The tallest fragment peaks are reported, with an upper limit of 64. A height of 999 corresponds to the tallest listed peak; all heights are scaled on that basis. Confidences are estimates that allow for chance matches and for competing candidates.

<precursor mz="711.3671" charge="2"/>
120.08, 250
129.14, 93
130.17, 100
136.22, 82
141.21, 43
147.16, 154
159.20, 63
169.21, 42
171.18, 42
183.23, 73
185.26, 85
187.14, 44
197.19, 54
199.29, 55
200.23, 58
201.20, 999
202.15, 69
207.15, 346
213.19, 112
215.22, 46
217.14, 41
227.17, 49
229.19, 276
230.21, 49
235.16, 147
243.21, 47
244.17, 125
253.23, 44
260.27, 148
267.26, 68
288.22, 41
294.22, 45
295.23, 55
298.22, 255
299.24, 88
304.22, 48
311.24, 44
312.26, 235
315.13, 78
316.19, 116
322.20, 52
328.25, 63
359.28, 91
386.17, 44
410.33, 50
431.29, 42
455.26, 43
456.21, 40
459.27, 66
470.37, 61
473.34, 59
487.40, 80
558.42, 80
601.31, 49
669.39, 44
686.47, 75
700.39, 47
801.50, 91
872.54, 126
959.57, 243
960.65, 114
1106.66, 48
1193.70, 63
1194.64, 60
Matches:
* DISFSADQAQVLK (99%)
Molecular formula: C62H100N16O22
Monoisotopic mass: 1420.7198 Da
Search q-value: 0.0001
Protein match: Restin homolog (LOC100576717, A0A7M7GAZ3)
Protein positions: 982-994
Neutral mass: 1420.720 Da
Residues whose order the peaks leave open: D1-I2
Assigned peaks:
* 147.16 = y1
* 260.27 = y2
* 359.28 = y3
* 487.40 = y4
* 558.42 = y5
* 686.47 = y6
* 801.50 = y7
* 872.54 = y8
* 959.57 = y9
* 1106.66 = y10
* 1193.70 = y11
* 229.19 = b2
* 316.19 = b3
* 129.14 = y1-H2O
* 130.17 = y1-NH3
* 243.21 = y2-NH3
* 470.37 = y4-NH3
* 669.39 = y6-NH3
* 298.22 = b3-H2O
* 201.20 = a2
* 288.22 = a3
* 120.08 = imm F
* 960.65 = y9 M+1

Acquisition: The sample was taken from Apis mellifera. Conditions of this sample: material: hemocytes; extract: cell-surface tryptic shaving peptides. Digestion protease: trypsin. Spectra from Orbitrap Exploris 240, fragmentation method HCD. Fragment m/z values are accurate only to about 0.5.